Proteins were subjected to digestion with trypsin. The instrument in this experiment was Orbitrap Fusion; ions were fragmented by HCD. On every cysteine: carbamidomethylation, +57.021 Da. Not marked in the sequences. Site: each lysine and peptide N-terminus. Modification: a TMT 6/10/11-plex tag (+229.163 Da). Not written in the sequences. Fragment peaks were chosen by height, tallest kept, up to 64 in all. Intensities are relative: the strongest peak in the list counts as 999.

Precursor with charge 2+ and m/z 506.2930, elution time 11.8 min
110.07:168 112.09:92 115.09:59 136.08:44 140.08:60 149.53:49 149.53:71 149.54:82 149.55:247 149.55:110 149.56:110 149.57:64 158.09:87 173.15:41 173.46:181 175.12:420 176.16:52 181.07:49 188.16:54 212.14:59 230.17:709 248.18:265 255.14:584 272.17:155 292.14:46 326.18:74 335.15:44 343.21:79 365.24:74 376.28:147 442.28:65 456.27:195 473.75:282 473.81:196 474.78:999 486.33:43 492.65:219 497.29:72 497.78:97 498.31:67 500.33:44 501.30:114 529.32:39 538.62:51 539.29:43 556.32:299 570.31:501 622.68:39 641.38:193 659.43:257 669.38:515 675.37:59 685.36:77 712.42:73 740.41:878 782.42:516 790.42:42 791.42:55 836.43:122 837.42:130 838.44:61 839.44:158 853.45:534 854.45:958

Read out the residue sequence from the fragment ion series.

Neutral mass 1010.571 Da (precursor m/z 506.2930, 2+).

y ions, from the C-terminus, starting at water plus a proton (19.018):
y1 175.12: +156.10 = R
y2 272.17: +97.05 = P
y3 343.21: +71.04 = A
y4 442.28: +99.07 = V
y5 556.32: +114.04 = N
y6 685.36: +129.04 = E
From the end of the y ladder to the whole peptide (MH+): 326.22 = P with the terminal +229.16

b series, N-terminal end first, starting from the mass of a proton (1.007):
b2 456.27: +455.26 = possibly E + P, after taking off the terminal +229.16
b3 570.31: +114.04 = N
b4 669.38: +99.07 = V
b5 740.41: +71.03 = A
From the final b ion to the full peptide (MH+, water subtracted): 253.16 = possibly P + R

Spectrum assigned to PENVAPR (calc. 1010.571 Da).

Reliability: near certain, 99%
Ions assigned:
  112.09 imm. R-NH3
  158.09 y1-NH3
  175.12 y1
  230.17 cleaved tag
  255.14 y2-NH3
  272.17 y2
  326.18 y3-NH3
  343.21 y3
  442.28 y4
  456.27 b2
  497.29 parent-H2O 2+
  497.78 parent-NH3 2+
  539.29 y5-NH3
  556.32 y5
  570.31 b3
  641.38 a4
  669.38 b4
  685.36 y6
  712.42 a5
  740.41 b5